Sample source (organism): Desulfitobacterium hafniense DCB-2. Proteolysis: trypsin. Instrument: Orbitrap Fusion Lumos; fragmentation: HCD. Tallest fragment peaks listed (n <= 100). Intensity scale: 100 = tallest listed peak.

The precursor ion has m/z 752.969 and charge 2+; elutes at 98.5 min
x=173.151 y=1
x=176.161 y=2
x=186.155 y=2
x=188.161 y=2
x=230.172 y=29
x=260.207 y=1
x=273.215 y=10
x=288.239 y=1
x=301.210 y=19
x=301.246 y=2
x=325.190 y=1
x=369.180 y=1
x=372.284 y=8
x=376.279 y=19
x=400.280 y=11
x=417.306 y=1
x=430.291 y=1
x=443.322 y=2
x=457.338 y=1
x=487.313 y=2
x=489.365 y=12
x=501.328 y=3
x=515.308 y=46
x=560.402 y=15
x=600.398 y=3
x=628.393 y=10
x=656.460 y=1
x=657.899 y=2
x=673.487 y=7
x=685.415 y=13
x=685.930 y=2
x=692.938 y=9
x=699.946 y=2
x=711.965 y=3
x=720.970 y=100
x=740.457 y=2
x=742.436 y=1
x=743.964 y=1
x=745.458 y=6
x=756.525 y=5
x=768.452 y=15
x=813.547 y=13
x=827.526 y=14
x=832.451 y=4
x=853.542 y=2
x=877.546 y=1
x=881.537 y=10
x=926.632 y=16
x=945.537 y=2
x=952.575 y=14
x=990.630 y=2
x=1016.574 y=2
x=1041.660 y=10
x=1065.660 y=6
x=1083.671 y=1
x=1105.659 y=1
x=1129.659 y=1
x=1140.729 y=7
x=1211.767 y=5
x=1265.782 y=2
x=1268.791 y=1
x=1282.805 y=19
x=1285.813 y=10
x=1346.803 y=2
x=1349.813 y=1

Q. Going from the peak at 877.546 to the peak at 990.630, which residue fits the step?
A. The residue matching the gap of 113.084 is leucine or isoleucine (L/I), residue mass 113.084.

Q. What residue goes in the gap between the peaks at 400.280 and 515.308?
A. The residue mass of aspartate (D) is 115.027, which matches the gap of 115.028.

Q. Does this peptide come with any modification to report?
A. Yes, it has a TMT 6/10/11-plex tag on the N-terminus, oxidation on M6 and a TMT 6/10/11-plex tag on K10.

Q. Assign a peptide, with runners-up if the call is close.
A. [+229.1629]-AVDLGM[+15.9949]IALK[+229.1629] (99%)

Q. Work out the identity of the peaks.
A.
  230.172 tag ion
  273.215 a1
  301.210 b1
  372.284 a2
  376.279 y1
  400.280 b2
  487.313 a3
  489.365 y2
  515.308 b3
  560.402 y3
  600.398 a4
  628.393 b4
  656.460 y4-NH3
  673.487 y4
  685.415 b5
  720.970 precursor-CH4SO^2
  743.964 precursor-H2O^2
  756.525 y5-CH4SO
  768.452 b6-CH4SO
  813.547 y6-CH4SO
  832.451 b6
  877.546 y6
  881.537 b7-CH4SO
  926.632 y7-CH4SO
  945.537 b7
  952.575 b8-CH4SO
  990.630 y7
  1016.574 b8
  1041.660 y8-CH4SO
  1065.660 b9-CH4SO
  1105.659 y8
  1129.659 b9
  1140.729 y9-CH4SO

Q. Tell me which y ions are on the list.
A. y1, y2, y3, y4, y6, y7 and y8.